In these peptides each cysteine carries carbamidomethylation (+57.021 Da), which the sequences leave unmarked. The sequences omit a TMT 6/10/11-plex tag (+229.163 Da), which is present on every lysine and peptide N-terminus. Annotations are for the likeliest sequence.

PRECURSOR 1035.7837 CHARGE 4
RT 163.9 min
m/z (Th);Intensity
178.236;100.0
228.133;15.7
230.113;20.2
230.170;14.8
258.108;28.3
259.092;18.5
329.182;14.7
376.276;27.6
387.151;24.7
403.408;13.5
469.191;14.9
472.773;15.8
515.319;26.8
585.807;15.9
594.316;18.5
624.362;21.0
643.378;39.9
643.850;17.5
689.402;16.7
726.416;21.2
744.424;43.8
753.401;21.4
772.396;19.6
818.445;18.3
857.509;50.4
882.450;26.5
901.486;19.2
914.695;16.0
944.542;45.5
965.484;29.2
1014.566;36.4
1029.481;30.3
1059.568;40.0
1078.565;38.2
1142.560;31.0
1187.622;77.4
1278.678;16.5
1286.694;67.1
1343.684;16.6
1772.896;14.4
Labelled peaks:
y1	376.276
y3	624.362
y4	753.401
y5	882.450
y6	1029.481
y7	1142.560
b2	515.319
b3	643.378
b4	744.424
b5	857.509
b6	944.542
b7	1059.568
b8	1187.622
b9	1286.694
y4-CH4SO	689.402
y5-CH4SO	818.445
y6-CH4SO	965.484
y7-CH4SO	1078.565
y9-CH4SO	1278.678
b4-H2O	726.416
int VQ	228.133
int QT	230.113
int QE	258.108
int EE	259.092
int VQT	329.182
int QEE	387.151
cleaved tag	230.170
Peptide call: WVQTLSDQVQEEVLNTQVTQELTVLM(ox)EETM(ox)K
ID confidence: 90%
Modifications: oxidation on M26 and oxidation on M30
Chemical formula: C173[13C]8H297N41[15N]2O62S2
Precursor mass error: -0.1 ppm
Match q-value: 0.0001
Protein: Apolipoprotein E (NOP53, A0ABI7Y791)
Position in protein: 55-85
Precursor neutral mass: 4139.106 Da

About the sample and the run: The analysed material came from Felis catus. The sample: material: kidney medulla. The proteins had been digested by trypsin. MS instrument: Orbitrap Fusion Lumos.